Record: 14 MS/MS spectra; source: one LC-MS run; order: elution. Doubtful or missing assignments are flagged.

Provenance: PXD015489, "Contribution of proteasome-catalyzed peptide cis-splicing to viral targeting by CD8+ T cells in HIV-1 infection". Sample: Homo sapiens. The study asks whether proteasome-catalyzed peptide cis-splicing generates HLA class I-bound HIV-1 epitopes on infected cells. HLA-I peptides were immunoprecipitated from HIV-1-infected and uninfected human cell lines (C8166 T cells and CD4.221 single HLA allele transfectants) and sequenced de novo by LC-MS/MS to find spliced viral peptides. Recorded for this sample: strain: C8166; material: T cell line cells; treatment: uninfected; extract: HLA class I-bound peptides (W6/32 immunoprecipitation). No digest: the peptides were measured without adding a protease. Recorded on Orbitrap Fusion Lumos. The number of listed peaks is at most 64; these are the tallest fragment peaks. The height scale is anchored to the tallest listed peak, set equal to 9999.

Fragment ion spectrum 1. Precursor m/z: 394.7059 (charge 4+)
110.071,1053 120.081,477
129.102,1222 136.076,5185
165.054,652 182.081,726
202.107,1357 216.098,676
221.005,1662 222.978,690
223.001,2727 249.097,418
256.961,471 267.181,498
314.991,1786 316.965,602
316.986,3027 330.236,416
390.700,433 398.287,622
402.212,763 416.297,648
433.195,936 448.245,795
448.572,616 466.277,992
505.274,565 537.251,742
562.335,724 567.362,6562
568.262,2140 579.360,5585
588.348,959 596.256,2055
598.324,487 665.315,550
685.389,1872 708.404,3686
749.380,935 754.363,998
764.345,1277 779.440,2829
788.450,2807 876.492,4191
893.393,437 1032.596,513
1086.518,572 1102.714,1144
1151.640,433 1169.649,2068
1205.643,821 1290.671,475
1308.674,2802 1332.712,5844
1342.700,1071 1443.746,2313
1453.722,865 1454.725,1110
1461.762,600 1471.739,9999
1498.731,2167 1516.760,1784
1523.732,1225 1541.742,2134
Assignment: NEHRYPAEIRKY, 0.99
Modified residues: none | Calculated monoisotopic mass: 1574.7954 Da | Precursor error: -0.6 ppm
Ions assigned:
y10: 1332.712
y4: 579.360
immonium Y: 136.076
y7: 876.492
y5: 708.404
y6: 779.440
y11-H2O: 1443.746
immonium H: 110.071
y3: 466.277
b4: 537.251
y1: 182.081
y4-NH3: 562.335
a2: 216.098
internal-IRK: 398.287
y11: 1461.762

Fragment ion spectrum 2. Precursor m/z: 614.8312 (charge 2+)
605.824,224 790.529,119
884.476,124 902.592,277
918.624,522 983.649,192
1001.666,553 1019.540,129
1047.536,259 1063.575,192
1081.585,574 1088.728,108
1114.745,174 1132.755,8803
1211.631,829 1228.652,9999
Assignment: RENTVGLHRF, 0.60; else something else, 0.40
Ions assigned:
precursor: 1228.652
precursor-H2O(2+): 605.824
b9: 1063.575

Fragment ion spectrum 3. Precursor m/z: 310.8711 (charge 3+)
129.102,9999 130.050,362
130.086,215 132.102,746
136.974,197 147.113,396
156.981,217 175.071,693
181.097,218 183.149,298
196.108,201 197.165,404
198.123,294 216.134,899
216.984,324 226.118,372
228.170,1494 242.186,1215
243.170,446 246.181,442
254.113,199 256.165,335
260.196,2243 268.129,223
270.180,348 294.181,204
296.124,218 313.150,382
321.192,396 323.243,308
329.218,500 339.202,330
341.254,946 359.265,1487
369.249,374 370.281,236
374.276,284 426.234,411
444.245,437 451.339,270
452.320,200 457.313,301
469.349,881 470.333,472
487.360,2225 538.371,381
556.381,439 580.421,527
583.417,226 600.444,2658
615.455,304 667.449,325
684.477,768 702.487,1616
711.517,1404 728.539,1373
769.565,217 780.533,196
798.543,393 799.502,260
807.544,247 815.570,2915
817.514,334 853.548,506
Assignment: LDSKLKVK, 0.80; else DSKLKVKL, 0.10
Different peptides fit this precursor.
Ions assigned (top candidate):
y1-H2O: 129.102
y4: 487.360
y6: 702.487
y2-H2O: 228.170
y4-H2O: 469.349
y6-H2O: 684.477
y4-NH3: 470.333
y2: 246.181
b4: 444.245
b4-H2O: 426.234
y1: 147.113
y7: 817.514
y5: 615.455
y3: 374.276
y7-H2O: 799.502
y1-NH3: 130.086

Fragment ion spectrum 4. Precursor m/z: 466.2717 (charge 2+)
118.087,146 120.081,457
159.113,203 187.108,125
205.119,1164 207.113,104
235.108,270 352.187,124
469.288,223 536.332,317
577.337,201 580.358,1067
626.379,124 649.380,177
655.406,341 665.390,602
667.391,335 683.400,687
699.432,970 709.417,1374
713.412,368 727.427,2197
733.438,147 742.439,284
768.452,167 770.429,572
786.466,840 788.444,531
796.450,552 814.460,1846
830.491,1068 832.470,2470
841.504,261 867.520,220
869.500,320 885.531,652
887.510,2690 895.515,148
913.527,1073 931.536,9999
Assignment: TPRPKFSV, 0.99
Modified residues: none | Calculated monoisotopic mass: 930.5287 Da | Precursor error: +0.2 ppm
Ions assigned:
precursor: 931.536
b6: 727.427
b7: 814.460
b6-H2O: 709.417
y2: 205.119
y7: 830.491
b5: 580.358
a6: 699.432
a7: 786.466
b7-H2O: 796.450
immonium F: 120.081
internal-PRPKFS: 713.412
y5: 577.337
y6: 733.438
y1: 118.087
y2-H2O: 187.108
y3: 352.187
internal-PRPKF: 626.379

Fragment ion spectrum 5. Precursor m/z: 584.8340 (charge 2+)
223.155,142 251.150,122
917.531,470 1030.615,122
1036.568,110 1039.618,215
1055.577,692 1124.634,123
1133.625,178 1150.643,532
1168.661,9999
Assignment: ELHRRLMTL, 0.60; else something else, 0.40
Ions assigned:
precursor: 1168.661
y8: 1039.618

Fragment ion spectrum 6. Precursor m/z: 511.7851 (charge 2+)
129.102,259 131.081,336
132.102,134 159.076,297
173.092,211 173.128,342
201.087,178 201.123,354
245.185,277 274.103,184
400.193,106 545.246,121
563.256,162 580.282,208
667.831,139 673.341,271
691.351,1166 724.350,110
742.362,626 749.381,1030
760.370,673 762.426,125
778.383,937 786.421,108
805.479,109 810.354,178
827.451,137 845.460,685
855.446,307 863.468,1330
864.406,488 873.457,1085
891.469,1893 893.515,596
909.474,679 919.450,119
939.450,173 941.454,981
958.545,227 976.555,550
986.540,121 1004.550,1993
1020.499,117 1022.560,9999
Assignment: ENRYKSLL, 0.99
Modified residues: none | Calculated monoisotopic mass: 1021.5556 Da | Precursor error: +0.0 ppm
Ions assigned:
precursor: 1022.560
b7: 891.469
a7: 863.468
b5: 691.351
b7-H2O: 873.457
b6: 778.383
b6-H2O: 760.370
y7: 893.515
y2: 245.185
b5-H2O: 673.341
b4: 563.256
y1: 132.102
b4-H2O: 545.246
b3: 400.193

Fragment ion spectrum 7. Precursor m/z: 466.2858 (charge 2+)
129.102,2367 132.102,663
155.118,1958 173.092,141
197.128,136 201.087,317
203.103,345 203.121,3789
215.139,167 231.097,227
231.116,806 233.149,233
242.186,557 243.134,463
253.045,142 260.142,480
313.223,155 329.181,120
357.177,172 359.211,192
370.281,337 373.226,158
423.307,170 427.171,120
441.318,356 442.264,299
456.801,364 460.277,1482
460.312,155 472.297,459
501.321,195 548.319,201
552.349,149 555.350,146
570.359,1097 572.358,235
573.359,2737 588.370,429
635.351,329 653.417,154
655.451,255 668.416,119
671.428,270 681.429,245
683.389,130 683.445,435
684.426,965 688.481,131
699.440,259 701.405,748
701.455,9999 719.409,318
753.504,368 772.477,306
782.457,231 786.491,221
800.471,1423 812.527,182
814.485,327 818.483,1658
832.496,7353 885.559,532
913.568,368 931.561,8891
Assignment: VMKIKAEI, 0.99
Modified residues: none | Calculated monoisotopic mass: 930.5572 Da | Precursor error: -0.2 ppm
Ions assigned:
y6: 701.455
precursor: 931.561
y7: 832.496
a2: 203.121
y5: 573.359
y4: 460.277
b7: 800.471
y6-NH3: 684.426
b2: 231.116
y1: 132.102
internal-KI: 242.186
internal-MK: 260.142
y2-H2O: 243.134
b4: 472.297
y6-H2O: 683.445
internal-KIKA: 441.318
internal-KIK: 370.281
y7-H2O: 814.485
internal-AE: 201.087
a7: 772.477
y4-H2O: 442.264
b6: 671.428
b7-H2O: 782.457
internal-MKIK: 501.321
b3: 359.211
internal-MKI: 373.226
internal-IKA: 313.223
b6-H2O: 653.417
y5-H2O: 555.350
internal-AE-CO: 173.092
internal-KAE: 329.181

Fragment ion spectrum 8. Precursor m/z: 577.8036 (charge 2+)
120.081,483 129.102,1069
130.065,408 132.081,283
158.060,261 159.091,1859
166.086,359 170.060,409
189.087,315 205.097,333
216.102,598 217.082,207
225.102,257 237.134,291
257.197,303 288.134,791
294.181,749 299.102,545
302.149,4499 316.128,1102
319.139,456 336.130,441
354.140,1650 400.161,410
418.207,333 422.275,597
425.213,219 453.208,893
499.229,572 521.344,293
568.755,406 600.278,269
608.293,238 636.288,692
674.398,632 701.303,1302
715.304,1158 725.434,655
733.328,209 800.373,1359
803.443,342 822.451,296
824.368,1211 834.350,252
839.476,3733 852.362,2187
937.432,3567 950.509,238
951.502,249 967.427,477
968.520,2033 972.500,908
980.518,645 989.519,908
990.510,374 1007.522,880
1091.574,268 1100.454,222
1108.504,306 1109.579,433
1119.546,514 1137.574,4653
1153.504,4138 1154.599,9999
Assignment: WENGFVKKF, 0.99
Modified residues: none | Calculated monoisotopic mass: 1153.5920 Da | Precursor error: +0.5 ppm
Ions assigned:
precursor: 1154.599
y7: 839.476
y8: 968.520
immonium W: 159.091
b2: 316.128
b8-NH3: 972.500
b8: 989.519
a2: 288.134
y2: 294.181
y6: 725.434
y3: 422.275
immonium F: 120.081
internal-NGF: 319.139
y1: 166.086
internal-NGFV: 418.207
y7-NH3: 822.451
y4: 521.344
y8-H2O: 950.509
b6: 733.328
Probable co-eluting peptide: SEHVFDHPW (2+), giving y1 205.097, b2 217.082, y2 302.149, b3 354.140, b4 453.208, b5 600.278, y5 701.303, b6 715.304, y6 800.373, b7 852.362, y7 937.432

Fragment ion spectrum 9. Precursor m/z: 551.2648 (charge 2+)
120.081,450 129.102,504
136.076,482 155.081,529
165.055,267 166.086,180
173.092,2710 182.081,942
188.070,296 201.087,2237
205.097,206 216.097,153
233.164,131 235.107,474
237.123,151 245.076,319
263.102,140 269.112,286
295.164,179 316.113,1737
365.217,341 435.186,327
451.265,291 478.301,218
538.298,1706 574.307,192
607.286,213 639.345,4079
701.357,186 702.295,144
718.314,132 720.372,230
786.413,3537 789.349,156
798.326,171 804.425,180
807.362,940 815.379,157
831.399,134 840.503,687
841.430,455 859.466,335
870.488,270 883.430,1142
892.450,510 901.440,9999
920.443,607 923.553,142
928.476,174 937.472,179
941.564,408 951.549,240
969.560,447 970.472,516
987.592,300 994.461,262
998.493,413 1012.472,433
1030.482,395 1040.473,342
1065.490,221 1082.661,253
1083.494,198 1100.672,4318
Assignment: AEDFTSRLY, 0.99
Modified residues: none | Calculated monoisotopic mass: 1100.5138 Da | Precursor error: +1.1 ppm
Ions assigned:
y7: 901.440
y5: 639.345
y6: 786.413
a2: 173.092
b2: 201.087
b3: 316.113
y4: 538.298
y7-H2O: 883.430
y1: 182.081
b7: 807.362
b8: 920.443
a8: 892.450
immonium Y: 136.076
internal-DF-CO: 235.107
immonium F: 120.081
y8-H2O: 1012.472
y8: 1030.482
internal-ED: 245.076
y3: 451.265
y2: 295.164
b7-H2O: 789.349
internal-DF: 263.102

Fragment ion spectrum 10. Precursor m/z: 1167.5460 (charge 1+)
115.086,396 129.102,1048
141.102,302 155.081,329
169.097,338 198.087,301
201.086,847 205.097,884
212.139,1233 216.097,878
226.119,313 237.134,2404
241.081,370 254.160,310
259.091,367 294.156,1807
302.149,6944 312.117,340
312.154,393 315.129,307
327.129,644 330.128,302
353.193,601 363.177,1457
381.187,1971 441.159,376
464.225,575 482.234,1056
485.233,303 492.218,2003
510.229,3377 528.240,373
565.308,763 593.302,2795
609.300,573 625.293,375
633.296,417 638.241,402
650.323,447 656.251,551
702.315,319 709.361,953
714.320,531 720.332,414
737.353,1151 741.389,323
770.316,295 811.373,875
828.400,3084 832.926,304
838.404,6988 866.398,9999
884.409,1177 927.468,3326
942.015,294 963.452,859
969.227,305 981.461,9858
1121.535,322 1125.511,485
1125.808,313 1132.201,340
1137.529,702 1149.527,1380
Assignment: (pyro)-QEVPRGSEPW, 0.99
Modified residues: cyclisation to pyroglutamate on the N-terminus | Calculated monoisotopic mass: 1166.5356 Da | Precursor error: +2.6 ppm
Ions assigned:
b8: 866.398
a8: 838.404
y2: 302.149
y8: 927.468
y7: 828.400
b5: 593.302
precursor-H2O: 1149.527
b7: 737.353
a7: 709.361
y1: 205.097
y7-NH3: 811.373
b9: 963.452
a5: 565.308
y6-NH3: 714.320
b6: 650.323
b6-NH3: 633.296
b7-NH3: 720.332
a3: 312.154
b2: 241.081
internal-PR: 254.160

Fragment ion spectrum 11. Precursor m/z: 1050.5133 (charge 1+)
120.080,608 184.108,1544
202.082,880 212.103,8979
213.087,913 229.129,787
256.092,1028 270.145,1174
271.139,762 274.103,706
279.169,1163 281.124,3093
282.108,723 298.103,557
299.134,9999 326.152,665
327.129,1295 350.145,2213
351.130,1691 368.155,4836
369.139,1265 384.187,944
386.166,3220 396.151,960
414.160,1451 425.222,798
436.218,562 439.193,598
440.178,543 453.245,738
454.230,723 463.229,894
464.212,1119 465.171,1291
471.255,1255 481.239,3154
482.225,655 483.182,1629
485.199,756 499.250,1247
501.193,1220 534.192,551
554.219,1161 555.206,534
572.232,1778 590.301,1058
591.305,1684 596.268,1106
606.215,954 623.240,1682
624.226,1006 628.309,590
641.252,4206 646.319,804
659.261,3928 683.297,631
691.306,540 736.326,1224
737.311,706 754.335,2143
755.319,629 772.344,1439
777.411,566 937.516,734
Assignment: ASDPNSSIFL, 0.99
Modified residues: none | Calculated monoisotopic mass: 1049.5029 Da | Precursor error: +2.9 ppm
Ions assigned:
b7-H2O: 641.252
b7: 659.261
b8-H2O: 754.335
b6: 572.232
b8: 772.344
y2: 279.169
b6-H2O: 554.219
b5: 485.199
b3: 274.103
b8-NH3: 755.319
immonium F: 120.080
y7: 777.411
b6-NH3: 555.206

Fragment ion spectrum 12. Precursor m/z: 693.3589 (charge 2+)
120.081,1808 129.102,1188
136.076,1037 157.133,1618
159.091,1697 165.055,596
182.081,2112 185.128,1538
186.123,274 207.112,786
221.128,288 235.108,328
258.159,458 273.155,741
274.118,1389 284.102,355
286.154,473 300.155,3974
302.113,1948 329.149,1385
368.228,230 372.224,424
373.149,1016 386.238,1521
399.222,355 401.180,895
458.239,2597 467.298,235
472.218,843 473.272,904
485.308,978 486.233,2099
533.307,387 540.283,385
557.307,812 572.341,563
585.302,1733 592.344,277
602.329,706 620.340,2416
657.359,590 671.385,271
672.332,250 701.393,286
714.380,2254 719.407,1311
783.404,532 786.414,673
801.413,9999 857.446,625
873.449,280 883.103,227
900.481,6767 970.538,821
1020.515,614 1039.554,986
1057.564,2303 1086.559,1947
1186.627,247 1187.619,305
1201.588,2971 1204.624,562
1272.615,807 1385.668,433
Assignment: LADWVSGKISFY, 0.99
Modified residues: none | Calculated monoisotopic mass: 1384.7027 Da | Precursor error: +0.4 ppm
Ions assigned:
y7: 801.413
y8: 900.481
b3: 300.155
y10: 1201.588
a4: 458.239
b10: 1057.564
y6: 714.380
y1: 182.081
b4: 486.233
internal-DW: 302.113
y9: 1086.559
immonium F: 120.081
b5: 585.302
immonium W: 159.091
a2: 157.133
b2: 185.128
internal-SGKI: 386.238
internal-DW-CO: 274.118
y2: 329.149
immonium Y: 136.076
internal-ADW: 373.149
b10-H2O: 1039.554
internal-DWV: 401.180
internal-ADWV: 472.218
b9: 970.538
a5: 557.307
y11: 1272.615
internal-SF-CO: 207.112
internal-SGK: 273.155
b8: 857.446
y5: 657.359
b11: 1204.624
y7-H2O: 783.404
internal-WV: 286.154
internal-WV-CO: 258.159
internal-VSGK: 372.224
internal-SF: 235.108
internal-GK: 186.123
b6: 672.332
b11-H2O: 1186.627

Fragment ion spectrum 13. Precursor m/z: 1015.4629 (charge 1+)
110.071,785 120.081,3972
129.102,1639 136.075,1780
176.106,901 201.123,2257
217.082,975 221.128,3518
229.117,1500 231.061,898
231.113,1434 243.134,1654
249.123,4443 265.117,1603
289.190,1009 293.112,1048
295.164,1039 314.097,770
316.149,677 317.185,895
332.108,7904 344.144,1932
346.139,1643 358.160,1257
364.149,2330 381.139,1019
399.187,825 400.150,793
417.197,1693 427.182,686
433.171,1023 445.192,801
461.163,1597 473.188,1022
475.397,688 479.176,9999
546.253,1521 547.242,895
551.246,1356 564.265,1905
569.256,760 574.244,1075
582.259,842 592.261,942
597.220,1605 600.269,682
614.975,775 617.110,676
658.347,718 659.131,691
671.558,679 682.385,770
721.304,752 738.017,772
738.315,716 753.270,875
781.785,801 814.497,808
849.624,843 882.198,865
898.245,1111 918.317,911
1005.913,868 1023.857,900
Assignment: FTDDIEYL, 0.99
Modified residues: none | Calculated monoisotopic mass: 1014.4546 Da | Precursor error: +1.0 ppm
Ions assigned:
b4: 479.176
internal-TDD: 332.108
b2: 249.123
immonium F: 120.081
a2: 221.128
b3: 364.149
internal-DDI: 344.144
a5: 564.265
immonium Y: 136.075
b4-H2O: 461.163
internal-DIE: 358.160
b5-H2O: 574.244
y2: 295.164
internal-DDIE: 473.188
b5: 592.261
internal-TDDI: 445.192
internal-TDD-H2O: 314.097
b6: 721.304

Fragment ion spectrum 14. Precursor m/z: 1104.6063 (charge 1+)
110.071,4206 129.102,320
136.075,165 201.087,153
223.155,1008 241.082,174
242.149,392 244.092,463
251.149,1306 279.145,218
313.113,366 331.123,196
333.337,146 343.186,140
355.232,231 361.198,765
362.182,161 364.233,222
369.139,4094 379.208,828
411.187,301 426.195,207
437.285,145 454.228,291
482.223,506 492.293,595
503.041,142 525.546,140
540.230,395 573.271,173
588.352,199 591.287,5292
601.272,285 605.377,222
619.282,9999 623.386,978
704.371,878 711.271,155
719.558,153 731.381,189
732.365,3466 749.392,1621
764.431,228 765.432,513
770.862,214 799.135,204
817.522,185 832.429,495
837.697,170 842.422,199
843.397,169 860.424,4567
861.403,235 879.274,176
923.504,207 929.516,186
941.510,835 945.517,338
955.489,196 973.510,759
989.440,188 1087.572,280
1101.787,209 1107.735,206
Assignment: (pyro)-QEQLHLQLL, 0.99
Modified residues: cyclisation to pyroglutamate on the N-terminus | Calculated monoisotopic mass: 1103.5975 Da | Precursor error: +1.4 ppm
Ions assigned:
b5: 619.282
a5: 591.287
b7: 860.424
immonium H: 110.071
b3: 369.139
b6: 732.365
internal-LH: 251.149
internal-LH-CO: 223.155
y5: 623.386
a6: 704.371
internal-QLH: 379.208
b8: 973.510
internal-QLHL: 492.293
b4: 482.223
a7: 832.429
internal-QL: 242.149
a8: 945.517
a4: 454.228
b5-H2O: 601.272
precursor-NH3: 1087.572
y3-H2O: 355.232
internal-LHL: 364.233
b8-H2O: 955.489
b2: 241.082
b7-NH3: 843.397